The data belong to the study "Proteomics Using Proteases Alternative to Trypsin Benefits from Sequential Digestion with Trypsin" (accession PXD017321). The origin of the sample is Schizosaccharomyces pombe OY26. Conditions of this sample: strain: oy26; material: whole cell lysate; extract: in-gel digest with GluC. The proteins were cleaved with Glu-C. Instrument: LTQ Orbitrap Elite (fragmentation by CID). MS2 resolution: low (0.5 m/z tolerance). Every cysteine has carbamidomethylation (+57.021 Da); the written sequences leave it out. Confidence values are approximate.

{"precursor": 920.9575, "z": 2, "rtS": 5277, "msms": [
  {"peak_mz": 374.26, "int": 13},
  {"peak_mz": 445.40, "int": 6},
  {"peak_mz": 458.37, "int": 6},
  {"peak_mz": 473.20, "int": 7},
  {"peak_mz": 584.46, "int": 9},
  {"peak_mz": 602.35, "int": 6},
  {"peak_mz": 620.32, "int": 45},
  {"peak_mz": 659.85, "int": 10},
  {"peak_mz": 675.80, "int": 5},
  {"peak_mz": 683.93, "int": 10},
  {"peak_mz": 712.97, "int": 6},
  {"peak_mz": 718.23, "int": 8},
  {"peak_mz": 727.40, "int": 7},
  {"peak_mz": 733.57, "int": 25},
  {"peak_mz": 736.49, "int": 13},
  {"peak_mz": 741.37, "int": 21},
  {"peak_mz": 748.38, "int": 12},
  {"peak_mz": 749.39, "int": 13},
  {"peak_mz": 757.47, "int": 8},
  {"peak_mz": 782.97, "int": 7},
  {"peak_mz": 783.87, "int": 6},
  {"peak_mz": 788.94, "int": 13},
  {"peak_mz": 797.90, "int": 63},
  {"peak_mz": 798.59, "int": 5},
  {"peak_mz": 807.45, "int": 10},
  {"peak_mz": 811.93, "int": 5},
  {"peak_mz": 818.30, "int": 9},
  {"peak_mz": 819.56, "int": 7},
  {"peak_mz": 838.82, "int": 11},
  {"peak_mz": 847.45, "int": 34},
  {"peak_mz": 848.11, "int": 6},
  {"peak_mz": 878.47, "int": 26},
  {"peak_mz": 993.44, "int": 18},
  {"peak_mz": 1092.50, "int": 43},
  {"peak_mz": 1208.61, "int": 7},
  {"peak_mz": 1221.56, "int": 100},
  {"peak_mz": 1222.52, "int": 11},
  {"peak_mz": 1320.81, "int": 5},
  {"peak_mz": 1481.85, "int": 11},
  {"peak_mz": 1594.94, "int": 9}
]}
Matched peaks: 620.32 y5, 749.39 y6 +E, 736.49 b8, 807.45 b9 +A, 878.47 b10 +A, 993.44 b11 +D, 1092.50 b12 +V, 1221.56 b13 +E, 659.85 b14++ +P, 1481.85 b15 +Y, 741.37 b15++, 1594.94 b16 +L, 797.90 b16++, 847.45 b17++ +V, 602.35 y5-H2O, 718.23 b8-H2O, 788.94 b16-H2O++, 1222.52 b13 isotope
Peptide call: AVANHGSVAADVEPYLVE - 99%
Formula: C81H125N21O28; Calculated monoisotopic mass: 1839.9003 Da; Precursor mass error: +0.1 ppm; Intensity explained: 71%; Protein match: Elongation factor 3 (tef3, O94489); Species: Schizosaccharomyces pombe; Order not fixed by the main ion series: A1-V8